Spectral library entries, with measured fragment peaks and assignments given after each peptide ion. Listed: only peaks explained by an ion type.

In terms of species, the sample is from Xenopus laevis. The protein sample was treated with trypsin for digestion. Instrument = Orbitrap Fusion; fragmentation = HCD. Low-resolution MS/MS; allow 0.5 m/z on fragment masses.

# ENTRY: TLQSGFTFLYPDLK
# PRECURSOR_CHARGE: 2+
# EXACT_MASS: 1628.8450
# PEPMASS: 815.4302
(129.07,67) y1-H2O
(136.09,40) immonium Y
(147.05,37) y1
(187.11,100) a2
(215.14,54) b2
(260.12,39) y2
(325.19,25) b3-H2O
(343.13,23) b3
(472.16,99) y4
(473.21,21) y4 13C
(635.35,45) y5
(748.38,20) y6
(895.50,23) y7
(996.59,21) y8
(1287.64,31) y11
(1288.77,23) y11 13C
//
Posterior probability: 99%